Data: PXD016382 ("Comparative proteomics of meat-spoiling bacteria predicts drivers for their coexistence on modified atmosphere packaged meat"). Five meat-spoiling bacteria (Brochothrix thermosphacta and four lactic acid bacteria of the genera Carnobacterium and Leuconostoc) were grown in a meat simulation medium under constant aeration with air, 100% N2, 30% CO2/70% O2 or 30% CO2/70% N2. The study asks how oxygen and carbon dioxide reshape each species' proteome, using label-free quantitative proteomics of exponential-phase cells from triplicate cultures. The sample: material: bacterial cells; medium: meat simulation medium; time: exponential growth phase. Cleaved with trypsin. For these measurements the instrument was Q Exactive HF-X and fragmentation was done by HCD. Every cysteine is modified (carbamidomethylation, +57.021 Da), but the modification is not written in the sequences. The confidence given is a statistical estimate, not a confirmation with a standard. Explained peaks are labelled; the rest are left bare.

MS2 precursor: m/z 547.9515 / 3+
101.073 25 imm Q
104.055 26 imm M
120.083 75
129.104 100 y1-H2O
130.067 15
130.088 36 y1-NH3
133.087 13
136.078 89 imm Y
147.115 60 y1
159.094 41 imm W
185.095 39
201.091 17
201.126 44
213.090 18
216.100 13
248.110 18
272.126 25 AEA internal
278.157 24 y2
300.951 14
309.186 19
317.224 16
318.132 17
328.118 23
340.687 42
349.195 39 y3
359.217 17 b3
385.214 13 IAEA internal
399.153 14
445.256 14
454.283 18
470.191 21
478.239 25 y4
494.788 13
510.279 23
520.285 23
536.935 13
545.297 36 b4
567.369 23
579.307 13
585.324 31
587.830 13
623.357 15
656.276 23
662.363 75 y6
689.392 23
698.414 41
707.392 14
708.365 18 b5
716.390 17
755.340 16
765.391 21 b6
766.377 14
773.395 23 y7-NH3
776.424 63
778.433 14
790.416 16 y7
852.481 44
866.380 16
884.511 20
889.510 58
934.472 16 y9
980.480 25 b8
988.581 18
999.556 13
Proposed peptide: KVMWYGSQIAEAMK (very strong, 99%)
Chemical formula: C74H116N18O20S2; Monoisotopic mass: 1640.8055 Da; Mass error: +16.5 ppm; Intensity explained: 42%; Protein: Glutathione reductase (gorA, A0AAW9JQB9); Species: Carnobacterium maltaromaticum; Stretches of unproven order: K1-M3, I9-A10
Probably co-isolated: DPDAAWVLSGDKLEK (3+, m/z 548.62): 213.090: b2, 328.118: b3, 399.153: b4, 470.191: b5, 656.276: b6, 689.392: y6, 755.340: b7, 776.424: y7, 889.510: y8, 988.581: y9